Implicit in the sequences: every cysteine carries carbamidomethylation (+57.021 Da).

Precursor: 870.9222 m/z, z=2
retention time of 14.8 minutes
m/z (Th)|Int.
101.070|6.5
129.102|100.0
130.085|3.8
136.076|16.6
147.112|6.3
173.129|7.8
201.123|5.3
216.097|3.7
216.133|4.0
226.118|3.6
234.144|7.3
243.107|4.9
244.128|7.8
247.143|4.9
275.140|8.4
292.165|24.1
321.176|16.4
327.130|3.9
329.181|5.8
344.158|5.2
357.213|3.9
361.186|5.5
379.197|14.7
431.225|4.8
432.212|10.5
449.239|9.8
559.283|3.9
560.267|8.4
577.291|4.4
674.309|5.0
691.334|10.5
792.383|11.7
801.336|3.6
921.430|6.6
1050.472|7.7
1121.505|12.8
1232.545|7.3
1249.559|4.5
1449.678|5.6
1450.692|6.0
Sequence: YKSLQAEETNQQSSK
Assignment confidence: near certain, 99%
Alternatives: none in contention
Modified residues: none
Molecular formula: C72H117N21O29
Monoisotopic mass: 1739.8326 Da
Order not shown by the fragments: Y1-K2
Annotated peaks: 101.070 imm(Q) | 129.102 y1-H2O+ | 130.085 y1-NH3+ | 136.076 imm(Y) | 147.112 y1+ | 173.129 internal SL-CO | 201.123 internal SL | 216.097 internal TN | 216.133 y2-H2O+ | 234.144 y2+ | 243.107 internal NQ | 275.140 b2-NH3+ | 292.165 b2+ | 321.176 y3+ | 329.181 internal SLQ | 344.158 internal TNQ | 361.186 b3-H2O+ | 379.197 b3+ | 431.225 y4-H2O+ | 432.212 y4-NH3+ | 449.239 y4+ | 559.283 y5-H2O+ | 560.267 y5-NH3+ | 577.291 y5+ | 674.309 y6-NH3+ | 691.334 y6+ | 792.383 y7+ | 921.430 y8+ | 1050.472 y9+ | 1121.505 y10+ | 1232.545 y11-NH3+ | 1249.559 y11+ | 1449.678 y13+ | 1450.692 y13+ 13C

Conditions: The sample: run type: standard. The fragmentation method was HCD. The sample consists of synthetic peptides.